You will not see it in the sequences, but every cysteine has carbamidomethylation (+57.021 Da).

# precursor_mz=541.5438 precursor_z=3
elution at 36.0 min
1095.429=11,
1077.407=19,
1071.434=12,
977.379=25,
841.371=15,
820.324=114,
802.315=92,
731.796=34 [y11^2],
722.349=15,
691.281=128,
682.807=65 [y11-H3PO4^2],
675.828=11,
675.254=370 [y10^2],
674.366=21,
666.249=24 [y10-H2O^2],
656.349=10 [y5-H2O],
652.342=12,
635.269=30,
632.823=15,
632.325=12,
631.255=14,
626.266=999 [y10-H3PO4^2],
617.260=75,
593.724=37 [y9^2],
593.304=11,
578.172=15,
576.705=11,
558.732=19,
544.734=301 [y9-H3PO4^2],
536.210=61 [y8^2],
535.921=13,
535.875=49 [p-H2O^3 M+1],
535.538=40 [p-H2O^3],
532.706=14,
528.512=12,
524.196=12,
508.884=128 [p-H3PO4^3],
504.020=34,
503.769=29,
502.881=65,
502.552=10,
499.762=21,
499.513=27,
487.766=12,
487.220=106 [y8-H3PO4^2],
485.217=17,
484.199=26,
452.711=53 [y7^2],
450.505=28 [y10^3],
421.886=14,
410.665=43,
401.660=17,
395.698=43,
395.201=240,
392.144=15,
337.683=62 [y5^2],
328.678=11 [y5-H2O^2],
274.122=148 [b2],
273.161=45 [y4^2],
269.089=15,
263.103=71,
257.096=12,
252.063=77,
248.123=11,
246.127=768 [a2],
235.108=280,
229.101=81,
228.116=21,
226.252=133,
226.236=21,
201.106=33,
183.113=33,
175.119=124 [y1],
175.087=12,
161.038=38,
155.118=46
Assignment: CIYDS[Phospho]DDEVRDR, probability 0.99
Precursor mass error: +1.0 ppm
Share of listed intensity explained: 61%
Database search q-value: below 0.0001
Protein's organism: Arabidopsis thaliana
Neutral mass: 1621.610 Da
Stretches of unproven order: V9-D11

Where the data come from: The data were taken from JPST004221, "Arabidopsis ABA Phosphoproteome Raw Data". Species of origin: Arabidopsis thaliana. Sample details: strain: Col-0; genotype: wild type; material: shoot; treatment: abscisic acid (ABA); dose: 50 µM; time: 90 min; extract: phosphopeptide enrichment (HAMMOC). Peptides were generated by digestion with trypsin. The fragmentation method was HCD, and the measurements were made on Q Exactive.